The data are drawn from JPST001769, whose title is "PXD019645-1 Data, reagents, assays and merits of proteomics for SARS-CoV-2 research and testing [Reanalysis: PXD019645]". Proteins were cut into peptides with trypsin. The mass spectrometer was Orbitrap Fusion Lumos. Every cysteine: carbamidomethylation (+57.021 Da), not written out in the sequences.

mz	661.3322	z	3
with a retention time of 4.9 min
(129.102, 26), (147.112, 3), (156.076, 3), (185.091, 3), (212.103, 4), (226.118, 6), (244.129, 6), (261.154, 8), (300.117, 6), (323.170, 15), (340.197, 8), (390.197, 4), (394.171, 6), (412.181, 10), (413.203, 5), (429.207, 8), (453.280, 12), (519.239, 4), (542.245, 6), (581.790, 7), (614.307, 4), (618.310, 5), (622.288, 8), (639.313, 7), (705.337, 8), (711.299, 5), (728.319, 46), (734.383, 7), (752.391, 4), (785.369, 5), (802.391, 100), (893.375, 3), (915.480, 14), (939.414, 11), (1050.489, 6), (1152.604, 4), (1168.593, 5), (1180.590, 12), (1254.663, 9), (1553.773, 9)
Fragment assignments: y1 (147.112); y2 (261.154); y3 (390.197); y4 (519.239); y5 (618.310); y6 (705.337); y7 (802.391); y8 (915.480); y11 (1254.663); y14 (1553.773); b2 (244.129); b4 (429.207); b7 (728.319); b9 (939.414); b11 (1180.590); y1-H2O (129.102); y7-NH3 (785.369); b2-H2O (226.118); b4-NH3 (412.181); b7-NH3 (711.299); b10-NH3 (1050.489); b11-H2O++ (581.790); a11 (1152.604); internal PS (185.091); internal PN (212.103); internal PSD (300.117); internal PNK (340.197); internal PSVE (413.203); internal PNKL (453.280); internal PSVEE (542.245)
Top candidate: KDGQPSDPNKLPSVEENK 99%
PTMs: none; Elemental formula: C83H136N24O32; Theoretical neutral mass: 1980.9752 Da; Error: -0.2 ppm; Bonds covered: 12 of 17; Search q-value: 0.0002